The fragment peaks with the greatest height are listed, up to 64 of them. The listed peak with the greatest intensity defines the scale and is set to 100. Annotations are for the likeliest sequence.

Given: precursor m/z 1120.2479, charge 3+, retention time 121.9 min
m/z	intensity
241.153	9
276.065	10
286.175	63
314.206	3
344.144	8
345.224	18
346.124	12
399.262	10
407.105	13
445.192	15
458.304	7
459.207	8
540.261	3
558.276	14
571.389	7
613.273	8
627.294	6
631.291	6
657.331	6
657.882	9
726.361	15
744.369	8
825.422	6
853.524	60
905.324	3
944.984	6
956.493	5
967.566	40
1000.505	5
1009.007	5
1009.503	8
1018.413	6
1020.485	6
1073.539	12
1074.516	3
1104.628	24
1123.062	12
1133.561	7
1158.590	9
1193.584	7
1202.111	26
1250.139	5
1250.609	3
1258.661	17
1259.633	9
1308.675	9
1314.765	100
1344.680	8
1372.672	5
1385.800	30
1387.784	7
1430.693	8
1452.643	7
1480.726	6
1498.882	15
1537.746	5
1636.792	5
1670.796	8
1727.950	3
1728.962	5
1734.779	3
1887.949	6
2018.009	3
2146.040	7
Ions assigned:
345.224  y3
458.304  y4
571.389  y5
853.524  y8
967.566  y9
1104.628  y10
1314.765  y12
657.882  y12^2
1385.800  y13
1498.882  y14
1727.950  y16
1887.949  y17
1009.007  y18^2
2146.040  y19
1073.539  y19^2
1123.062  y20^2
1158.590  y21^2
1202.111  y22^2
1258.661  y23^2
1480.726  y27^2
286.175  b3
399.262  b4
744.369  b7
1000.505  y18-NH3^2
1193.584  y22-NH3^2
1250.139  y23-NH3^2
726.361  b7-H2O
825.422  b8-H2O
314.206  int(VIT)
344.144  int(DEV)
346.124  int(TDE)
445.192  int(TDEV)
459.207  int(ITDE)
1009.503  y18^2 13C
1728.962  y16 13C
Match: SVVITDEVISAVEEC[+57.0215]NDLAPLHNPANLIGIR
Posterior probability: 99%
Calculated mass: 3357.7239 Da
Mass error: -0.6 ppm
Intensity explained: 75%
Order not shown by the fragments: S1-V3, T5-E7, N16-D17, P20-L21, P24-N26, G29-R31

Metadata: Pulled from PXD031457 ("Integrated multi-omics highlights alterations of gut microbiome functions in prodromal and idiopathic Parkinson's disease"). Sample conditions: organism: human gut metagenome; material: feces. Enzymatic digestion was performed using trypsin. MS/MS acquired on Q Exactive HF.